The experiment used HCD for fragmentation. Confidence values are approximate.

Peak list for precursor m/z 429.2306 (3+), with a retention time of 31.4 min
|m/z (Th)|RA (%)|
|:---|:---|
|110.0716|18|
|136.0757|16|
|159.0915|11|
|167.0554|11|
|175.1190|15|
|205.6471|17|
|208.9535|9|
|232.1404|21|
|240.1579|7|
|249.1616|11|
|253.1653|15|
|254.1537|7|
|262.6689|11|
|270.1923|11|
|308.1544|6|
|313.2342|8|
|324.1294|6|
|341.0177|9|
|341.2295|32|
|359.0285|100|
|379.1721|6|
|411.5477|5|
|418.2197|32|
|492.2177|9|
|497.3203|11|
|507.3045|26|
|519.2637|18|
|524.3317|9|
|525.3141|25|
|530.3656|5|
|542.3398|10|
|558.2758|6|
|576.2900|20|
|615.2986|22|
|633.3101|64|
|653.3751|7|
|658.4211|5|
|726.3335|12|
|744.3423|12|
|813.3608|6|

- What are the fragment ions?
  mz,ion
175.1190,y1 +R
232.1404,y2 +G
418.2197,y3 +W
519.2637,y4 +T
576.2900,y5 +G
633.3101,y6 +G
270.1923,b2 +LR
341.2295,b3 +A
525.3141,b5 +PS
653.3751,b6 +Q
558.2758,y5-18
615.2986,y6-18
308.1544,y6-18^2
744.3423,y7-17
253.1653,b2-17
507.3045,b5-18
254.1537,b5-18^2
313.2342,a3
497.3203,a5
159.0915,immonium W

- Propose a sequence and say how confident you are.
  {"LRAPSQGGTWGR": 0.99}